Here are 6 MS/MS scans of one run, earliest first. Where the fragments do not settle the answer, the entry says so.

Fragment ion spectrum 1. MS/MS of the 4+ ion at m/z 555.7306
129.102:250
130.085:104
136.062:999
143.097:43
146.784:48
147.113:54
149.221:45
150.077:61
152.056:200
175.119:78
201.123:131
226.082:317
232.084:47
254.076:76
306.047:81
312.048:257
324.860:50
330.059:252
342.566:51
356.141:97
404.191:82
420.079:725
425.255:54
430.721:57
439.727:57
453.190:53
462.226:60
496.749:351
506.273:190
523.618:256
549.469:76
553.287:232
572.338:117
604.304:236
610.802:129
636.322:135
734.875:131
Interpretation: MSHSSSS[Phospho]DTDINEIHTNHK
Match confidence: 20%
Other candidates: MSHS[Phospho]SSSDTDINEIHTNHK 20%; MSHSSS[Phospho]SDTDINEIHTNHK 20%; MSHSS[Phospho]SSDTDINEIHTNHK 20%; other 20%
Measured neutral mass: 2218.893 Da
Marked peaks, taking the likeliest candidate:
y1 147.113
y5 636.322
y7(2+) 439.727
y8(2+) 496.749
y9(2+) 553.287
y10(2+) 610.802
b3 356.141
y1-18 129.102
y1-17 130.085
y7-18(2+) 430.721

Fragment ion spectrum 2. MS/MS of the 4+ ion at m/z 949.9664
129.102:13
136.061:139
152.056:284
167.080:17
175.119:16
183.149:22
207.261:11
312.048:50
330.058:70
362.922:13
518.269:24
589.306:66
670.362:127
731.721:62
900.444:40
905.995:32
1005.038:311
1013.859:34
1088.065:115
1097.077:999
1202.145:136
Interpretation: IAKTPS[Phospho]PPEEPS[Phospho]PLPSPTASPNHTLAPASPAPARPR
Match confidence: 25%
Other candidates: IAKT[Phospho]PSPPEEPS[Phospho]PLPSPTASPNHTLAPASPAPARPR 20%; IAKT[Phospho]PS[Phospho]PPEEPSPLPSPTASPNHTLAPASPAPARPR 10%; other 45%
Measured neutral mass: 3795.836 Da
Marked peaks, taking the likeliest candidate:
y1 175.119
y18(2+) 905.995
y20(2+) 1005.038
y20(3+) 670.362
y22(2+) 1097.077
y22(3+) 731.721
y24(2+) 1202.145
y22-18(2+) 1088.065

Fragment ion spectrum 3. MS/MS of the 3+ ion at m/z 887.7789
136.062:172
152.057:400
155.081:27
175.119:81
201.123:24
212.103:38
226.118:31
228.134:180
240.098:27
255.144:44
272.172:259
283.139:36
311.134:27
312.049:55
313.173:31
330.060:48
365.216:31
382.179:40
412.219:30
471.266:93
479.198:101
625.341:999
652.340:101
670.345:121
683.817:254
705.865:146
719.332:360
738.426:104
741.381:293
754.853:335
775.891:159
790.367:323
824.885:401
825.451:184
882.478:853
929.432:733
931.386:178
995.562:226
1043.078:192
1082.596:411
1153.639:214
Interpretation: GSQHS[Phospho]PTRPPVAAAAASLGSLPGPGAAR
Match confidence: 80%
Other candidates: GS[Phospho]QHSPTRPPVAAAAASLGSLPGPGAAR 10%
Organism: Homo sapiens | Measured neutral mass: 2660.315 Da
Marked peaks, taking the likeliest candidate:
y1 175.119
y5 471.266
y7 625.341
y7(2+) 313.173
y8 738.426
y9 825.451
y10 882.478
y11 995.562
y12 1082.596
y13 1153.639
y23(2+) 1043.078
b8 931.386
b13(2+) 683.817
b14(2+) 719.332
b15(2+) 754.853
b16(2+) 790.367
b5-98 479.198
b14-98(2+) 670.345
b15-98(2+) 705.865
b16-98(2+) 741.381
b17-18(2+) 824.885
int PG 155.081
int SL 201.123
int GPG 212.103
int PGA 226.118
int GPGA 283.139
int PPVA 365.216

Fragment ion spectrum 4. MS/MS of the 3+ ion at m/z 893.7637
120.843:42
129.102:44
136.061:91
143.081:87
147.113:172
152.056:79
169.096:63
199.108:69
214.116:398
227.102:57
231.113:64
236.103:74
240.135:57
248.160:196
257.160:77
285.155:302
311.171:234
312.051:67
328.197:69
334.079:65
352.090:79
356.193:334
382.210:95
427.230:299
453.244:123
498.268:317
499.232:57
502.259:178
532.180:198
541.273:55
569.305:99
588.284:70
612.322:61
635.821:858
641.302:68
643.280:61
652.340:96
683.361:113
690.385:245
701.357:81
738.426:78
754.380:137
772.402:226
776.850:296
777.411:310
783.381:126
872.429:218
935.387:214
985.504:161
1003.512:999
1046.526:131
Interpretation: AAAAAAAATMALAAPSS[Phospho]PTPESPTMLTK
Match confidence: 55%
Other candidates: AAAAAAAATMALAAPSSPT[Phospho]PESPTMLTK 25%; AAAAAAAATMALAAPS[Phospho]SPTPESPTMLTK 15%
Organism: Homo sapiens | Measured neutral mass: 2678.269 Da
Marked peaks, taking the likeliest candidate:
y1 147.113
y2 248.160
y6 690.385
y7 777.411
y9 1003.512
y9(2+) 502.259
y14(2+) 776.850
b2 143.081
b3 214.116
b4 285.155
b5 356.193
b6 427.230
b7 498.268
b8 569.305
b11 872.429
b12 985.504
y1-18 129.102
y12-98(2+) 635.821
b9-18 652.340
b10-18 783.381
a4 257.160
a5 328.197
int AP 169.096
int PT 199.108
int PE 227.102
int AAP 240.135
int PSS[Phospho]-18 334.079
int PSS[Phospho] 352.090

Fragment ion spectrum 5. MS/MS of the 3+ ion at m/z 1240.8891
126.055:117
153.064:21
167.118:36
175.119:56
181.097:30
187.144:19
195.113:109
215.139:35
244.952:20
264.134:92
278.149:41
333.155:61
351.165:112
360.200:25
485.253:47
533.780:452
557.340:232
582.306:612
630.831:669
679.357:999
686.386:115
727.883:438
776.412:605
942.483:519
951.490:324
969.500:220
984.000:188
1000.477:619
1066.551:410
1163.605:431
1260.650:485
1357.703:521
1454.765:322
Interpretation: TLGS[Phospho]QSFNTSDSAMLTPPSS[Phospho]PPPPPPPGEEPATLR
Match confidence: 20%
Other candidates: TLGSQS[Phospho]FNTSDSAMLTPPSS[Phospho]PPPPPPPGEEPATLR 15%; TLGSQSFNTSDSAMLT[Phospho]PPSS[Phospho]PPPPPPPGEEPATLR 10%; TLGS[Phospho]QSFNTSDSAMLTPPS[Phospho]SPPPPPPPGEEPATLR 5%; other 50%
Measured neutral mass: 3719.645 Da
Marked peaks, taking the likeliest candidate:
y1 175.119
y5 557.340
y6 686.386
y9 969.500
y9(2+) 485.253
y10 1066.551
y10(2+) 533.780
y11 1163.605
y11(2+) 582.306
y12 1260.650
y12(2+) 630.831
y13 1357.703
y13(2+) 679.357
y14 1454.765
y14(2+) 727.883
y15(2+) 776.412
y19(2+) 1000.477
b2 215.139
y9-18 951.490
a2 187.144
int PP-28 167.118
int PP 195.113

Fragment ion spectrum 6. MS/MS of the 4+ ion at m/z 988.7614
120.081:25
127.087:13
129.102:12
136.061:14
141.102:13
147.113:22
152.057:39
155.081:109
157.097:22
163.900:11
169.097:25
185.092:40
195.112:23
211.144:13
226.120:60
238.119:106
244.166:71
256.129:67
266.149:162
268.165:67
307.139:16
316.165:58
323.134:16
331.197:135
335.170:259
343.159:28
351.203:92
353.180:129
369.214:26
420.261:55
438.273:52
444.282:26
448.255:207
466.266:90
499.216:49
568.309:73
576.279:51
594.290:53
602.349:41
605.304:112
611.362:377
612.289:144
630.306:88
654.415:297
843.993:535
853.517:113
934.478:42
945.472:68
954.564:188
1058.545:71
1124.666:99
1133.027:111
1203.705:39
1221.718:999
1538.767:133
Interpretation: SPASSSLPAFLPTTHS[Phospho]PPGPQQPPASLPGLTAQPLLSPK
Match confidence: 70%
Other candidates: SPASSSLPAFLPT[Phospho]THSPPGPQQPPASLPGLTAQPLLSPK 10%; SPASSSLPAFLPTT[Phospho]HSPPGPQQPPASLPGLTAQPLLSPK 10%
Organism: Homo sapiens | Measured neutral mass: 3951.016 Da
Marked peaks, taking the likeliest candidate:
y1 147.113
y2 244.166
y3 331.197
y4 444.282
y6 654.415
y8 853.517
y9 954.564
y11 1124.666
y12 1221.718
y12(2+) 611.362
y17(2+) 843.993
b2 185.092
b3 256.129
b4 343.159
b7 630.306
b10 945.472
b11 1058.545
y1-18 129.102
y12-18 1203.705
b3-18 238.119
b6-18 499.216
a2 157.097
int PG-28 127.087
int PA-28 141.102
int PG 155.081
int PA 169.097
int PP 195.112
int LP 211.144
int PQ 226.120
int PPA 266.149
int LPG 268.165
int PAF 316.165
int PPAS 353.180
int SLPA 369.214
int PPASL 466.266
int PGLTAQ 568.309
int PPGPQQ 605.304
F immonium 120.081

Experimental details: The biological material was derived from Homo sapiens. Recorded for this sample: material: cancer cell line. Proteins were proteolysed with trypsin. The data come from Q Exactive Plus.